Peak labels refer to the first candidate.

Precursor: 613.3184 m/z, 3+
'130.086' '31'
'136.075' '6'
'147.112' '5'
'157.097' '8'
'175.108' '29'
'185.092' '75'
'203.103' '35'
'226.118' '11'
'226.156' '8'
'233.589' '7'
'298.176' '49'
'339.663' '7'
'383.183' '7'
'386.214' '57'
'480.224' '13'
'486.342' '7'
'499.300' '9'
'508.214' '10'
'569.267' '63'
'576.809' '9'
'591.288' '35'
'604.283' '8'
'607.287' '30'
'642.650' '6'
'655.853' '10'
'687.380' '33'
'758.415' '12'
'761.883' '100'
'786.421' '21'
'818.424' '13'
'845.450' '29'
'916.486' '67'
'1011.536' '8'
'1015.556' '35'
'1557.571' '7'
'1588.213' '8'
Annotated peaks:
386.214 y3
499.300 y4
687.380 y6
758.415 y7
845.450 y8
916.486 y9
1015.556 y10
576.809 y11++
655.853 y13++
761.883 y15++
818.424 y16++
203.103 b2
185.092 b2-H2O
298.176 b3-H2O
175.108 a2
508.214 int PDSAH
607.287 int PDSAHV
Possible sequences:
#1 TTLPDSAHVASASTIPNR, confident, 99%
Molecular formula: C77H128N24O28
Calculated mass: 1836.9330 Da
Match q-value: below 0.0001
Protein match: Uncharacterized lipoprotein YbjP (ybjP, P75818)
Residues: 97-114
Protein's organism: Escherichia coli
Residues whose order the peaks leave open: P4-D5, S6-A7, S13-T14, P16-R18

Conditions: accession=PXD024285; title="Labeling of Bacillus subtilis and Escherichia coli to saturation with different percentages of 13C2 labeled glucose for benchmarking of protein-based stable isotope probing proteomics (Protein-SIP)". Organisms in this study: Escherichia coli and Bacillus subtilis subsp. subtilis 6051-HGW. Experimental condition: strain: K12; material: cells; medium: M9 minimal medium with glucose; treatment: glucose-2-13C labeling; dose: 0% 13C2 glucose (natural abundance). Proteins were subjected to digestion with trypsin. These are HCD spectra acquired on Q Exactive Plus.